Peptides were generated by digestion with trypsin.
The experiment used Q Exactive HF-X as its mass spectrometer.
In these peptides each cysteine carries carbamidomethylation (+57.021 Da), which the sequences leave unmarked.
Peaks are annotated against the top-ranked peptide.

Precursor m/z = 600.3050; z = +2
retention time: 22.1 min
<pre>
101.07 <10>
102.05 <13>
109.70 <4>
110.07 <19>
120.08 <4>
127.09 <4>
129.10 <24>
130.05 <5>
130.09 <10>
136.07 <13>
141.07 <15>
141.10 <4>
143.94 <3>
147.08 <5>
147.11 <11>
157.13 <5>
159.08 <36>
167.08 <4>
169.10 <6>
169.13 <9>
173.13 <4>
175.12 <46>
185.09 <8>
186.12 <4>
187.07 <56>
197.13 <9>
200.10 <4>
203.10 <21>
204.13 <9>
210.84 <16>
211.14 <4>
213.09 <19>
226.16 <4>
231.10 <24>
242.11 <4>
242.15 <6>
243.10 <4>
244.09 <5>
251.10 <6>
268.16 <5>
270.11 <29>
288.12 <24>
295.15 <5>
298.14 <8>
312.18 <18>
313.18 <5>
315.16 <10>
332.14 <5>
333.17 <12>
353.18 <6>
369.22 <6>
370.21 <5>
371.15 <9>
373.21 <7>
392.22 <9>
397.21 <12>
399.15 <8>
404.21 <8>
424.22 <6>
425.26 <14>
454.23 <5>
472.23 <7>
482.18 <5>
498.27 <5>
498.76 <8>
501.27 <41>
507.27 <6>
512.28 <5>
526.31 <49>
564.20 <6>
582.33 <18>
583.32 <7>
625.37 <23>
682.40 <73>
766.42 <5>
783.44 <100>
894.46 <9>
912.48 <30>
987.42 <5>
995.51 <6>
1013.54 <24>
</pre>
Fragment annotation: 175.12 [y_1] | 312.18 [y_2] | 425.26 [y_3] | 526.31 [y_4] | 625.37 [y_5] | 682.40 [y_6] | 783.44 [y_7] | 392.22 [y_7 2+] | 912.48 [y_8] | 1013.54 [y_9] | 507.27 [y_9 2+] | 187.07 [b_2] | 288.12 [b_3] | 295.15 [y_2-NH3] | 766.42 [y_7-NH3] | 894.46 [y_8-H2O] | 995.51 [y_9-H2O] | 498.27 [y_9-H2O 2+] | 498.76 [y_9-NH3 2+] | 270.11 [b_3-H2O] | 399.15 [b_4-H2O] | 159.08 [a_2] | 203.10 [internal ET-CO] | 213.09 [internal ET-H2O] | 231.10 [internal ET] | 332.14 [internal TET] | 102.05 [imm E] | 110.07 [imm H]
Assignment: GETETGVTLHR, confident, 99%
Modifications: none
Calculated monoisotopic mass: 1198.5942 Da
Precursor error: +1.0 ppm
Bonds covered: 9 of 10
Observed mass: 1198.595 Da
Termini: one end was not made by the enzyme
Order not shown by the fragments: G1-E2